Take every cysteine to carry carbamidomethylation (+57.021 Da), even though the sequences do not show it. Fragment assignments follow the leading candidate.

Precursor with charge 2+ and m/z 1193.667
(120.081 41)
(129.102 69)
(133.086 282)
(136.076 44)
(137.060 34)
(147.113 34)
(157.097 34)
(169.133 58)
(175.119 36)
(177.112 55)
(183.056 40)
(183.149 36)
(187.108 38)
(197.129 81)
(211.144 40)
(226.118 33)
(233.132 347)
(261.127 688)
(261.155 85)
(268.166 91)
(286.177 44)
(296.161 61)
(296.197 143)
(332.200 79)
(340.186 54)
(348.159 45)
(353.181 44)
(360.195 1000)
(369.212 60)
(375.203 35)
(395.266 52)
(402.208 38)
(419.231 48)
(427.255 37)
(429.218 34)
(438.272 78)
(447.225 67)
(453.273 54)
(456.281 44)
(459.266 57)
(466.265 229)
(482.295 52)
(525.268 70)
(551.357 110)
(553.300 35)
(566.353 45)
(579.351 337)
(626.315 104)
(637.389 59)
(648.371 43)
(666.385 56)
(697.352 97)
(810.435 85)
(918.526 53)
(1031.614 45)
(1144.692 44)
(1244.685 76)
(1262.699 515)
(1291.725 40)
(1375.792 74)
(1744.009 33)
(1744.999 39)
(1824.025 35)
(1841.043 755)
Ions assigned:
- 147.113: y1
- 261.155: y2
- 525.268: y4
- 626.315: y5
- 697.352: y6
- 810.435: y7
- 1262.699: y11
- 1375.792: y12
- 1841.043: y17
- 261.127: b2
- 360.195: b3
- 459.266: b4
- 129.102: y1-H2O
- 1244.685: y11-H2O
- 1824.025: y17-NH3
- 197.129: b2-CH4SO
- 296.197: b3-CH4SO
- 395.266: b4-CH4SO
- 482.295: b5-CH4SO
- 579.351: b6-CH4SO
- 233.132: a2
- 332.200: a3
- 183.149: IP-CO internal
- 187.108: VS internal
- 211.144: IP internal
- 268.166: VVS-H2O internal
- 286.177: VVS internal
- 296.161: PPT internal
- 340.186: IPE internal
- 353.181: PPTG internal
- 369.212: PTGL internal
- 453.273: LIPE internal
- 466.265: PPTGL internal
- 566.353: PELLL internal
- 637.389: PELLLA internal
- 136.076: immonium Y
Possible identities:
- M[Oxidation]LVVSPPTGLIPELLLATYTNK	99%
Molecular formula: C110H184N24O32S
Monoisotopic mass: 2385.3229 Da
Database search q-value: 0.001
Precursor neutral mass: 2385.319 Da
Termini: one end was not made by the enzyme

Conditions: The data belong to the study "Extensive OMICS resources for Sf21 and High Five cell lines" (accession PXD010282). Organisms in this study: Spodoptera frugiperda and Trichoplusia ni. Experimental condition: strain: Sf21; material: cells; extract: tryptic peptides, high pH reversed-phase prefractionated; method: MaxQuant Andromeda peak list, HCD FTMS. Digestion of the proteins employed trypsin. Charge deconvolution was applied to those fragments whose charge was readable.